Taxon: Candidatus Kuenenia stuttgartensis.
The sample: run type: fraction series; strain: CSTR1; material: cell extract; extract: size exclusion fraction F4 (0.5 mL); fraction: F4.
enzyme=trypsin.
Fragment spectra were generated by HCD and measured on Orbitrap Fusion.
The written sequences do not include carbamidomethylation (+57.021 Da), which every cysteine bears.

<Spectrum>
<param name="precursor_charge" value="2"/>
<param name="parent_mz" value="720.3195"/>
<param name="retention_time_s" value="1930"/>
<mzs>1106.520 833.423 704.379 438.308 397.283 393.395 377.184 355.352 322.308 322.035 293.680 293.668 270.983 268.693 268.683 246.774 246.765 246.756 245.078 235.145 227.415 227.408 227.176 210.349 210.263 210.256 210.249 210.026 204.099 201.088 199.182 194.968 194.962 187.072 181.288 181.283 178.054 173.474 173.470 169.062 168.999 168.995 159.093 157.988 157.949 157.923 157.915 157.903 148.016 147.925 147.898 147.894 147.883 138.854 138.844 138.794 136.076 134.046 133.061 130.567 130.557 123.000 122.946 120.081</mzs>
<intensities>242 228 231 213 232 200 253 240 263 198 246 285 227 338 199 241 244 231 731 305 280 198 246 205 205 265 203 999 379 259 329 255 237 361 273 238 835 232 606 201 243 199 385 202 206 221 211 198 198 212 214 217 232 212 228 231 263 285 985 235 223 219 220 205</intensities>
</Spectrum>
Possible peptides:
#1 LIGSFWEGTDAED (confidence 75%)
Precursor neutral mass: 1438.624 Da
Peak annotations: 134.046 -> y1; 227.176 -> b2; 704.379 -> b6; 833.423 -> b7; 1106.520 -> b10; 245.078 -> y2-H2O; 199.182 -> a2; 120.081 -> immonium F; 159.093 -> immonium W